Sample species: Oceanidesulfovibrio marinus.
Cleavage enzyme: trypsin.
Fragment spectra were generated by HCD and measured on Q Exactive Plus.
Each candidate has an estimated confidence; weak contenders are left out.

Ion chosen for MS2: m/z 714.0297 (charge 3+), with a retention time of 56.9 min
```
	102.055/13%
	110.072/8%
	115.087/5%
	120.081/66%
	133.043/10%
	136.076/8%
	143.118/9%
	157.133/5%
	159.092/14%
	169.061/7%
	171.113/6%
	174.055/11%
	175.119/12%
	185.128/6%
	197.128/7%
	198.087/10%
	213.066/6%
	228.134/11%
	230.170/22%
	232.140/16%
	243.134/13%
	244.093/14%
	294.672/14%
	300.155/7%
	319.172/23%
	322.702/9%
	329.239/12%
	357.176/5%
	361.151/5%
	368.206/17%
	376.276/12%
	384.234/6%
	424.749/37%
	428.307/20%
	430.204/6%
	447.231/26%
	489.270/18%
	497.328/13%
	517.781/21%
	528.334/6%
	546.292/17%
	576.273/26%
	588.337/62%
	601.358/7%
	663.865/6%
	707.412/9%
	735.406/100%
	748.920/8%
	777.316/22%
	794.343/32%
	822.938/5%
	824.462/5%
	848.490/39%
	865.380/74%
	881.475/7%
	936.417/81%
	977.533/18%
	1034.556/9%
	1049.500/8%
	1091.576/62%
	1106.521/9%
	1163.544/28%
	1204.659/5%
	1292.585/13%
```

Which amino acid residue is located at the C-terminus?
It is arginine (R).

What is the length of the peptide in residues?
Residue count: 17.

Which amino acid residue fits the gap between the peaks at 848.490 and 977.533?
The gap equals 129.043 and corresponds to glutamate (E), which has a residue mass of 129.043.

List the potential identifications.
[TMT6plex]-VVC[Carbamidomethyl]FLEGGLAAW[Dioxidation]EQSGR (probable)

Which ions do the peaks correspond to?
735.406 -> b4; 936.417 -> y8; 865.380 -> y7; 120.081 -> immonium F; 1091.576 -> b8; 588.337 -> b3; 848.490 -> b5; 794.343 -> y6; 1163.544 -> y11; 576.273 -> y5; 447.231 -> y4; 319.172 -> y3; 230.170 -> cleaved tag; 777.316 -> y6-NH3; 428.307 -> b2; 977.533 -> b6; 232.140 -> y2; 244.093 -> EGG internal; 159.092 -> immonium W; 243.134 -> LE internal; 1292.585 -> y12; 102.055 -> immonium E; 175.119 -> y1; 329.239 -> b1; 228.134 -> GGL internal; 133.043 -> immonium C(cam); 143.118 -> GL-CO internal; 707.412 -> a4; 1106.521 -> y10; 1034.556 -> b7; 1049.500 -> y9; 300.155 -> LEG internal; 171.113 -> GL internal; 185.128 -> LA internal; 430.204 -> y4-NH3; 1204.659 -> b9; 357.176 -> LEGG internal; 157.133 -> LA-CO internal; 361.151 -> AAW[Dioxidation] internal

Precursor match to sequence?
The error is +2.4 ppm, given a calculated m/z of 714.0280.

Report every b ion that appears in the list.
b1, b2, b3, b4, b5, b6, b7, b8 and b9.

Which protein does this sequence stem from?
MBL fold metallo-hydrolase (E8L03_16055, A0ABX6NMV6), residues 333 to 349; number of other genes with the same peptide: 1.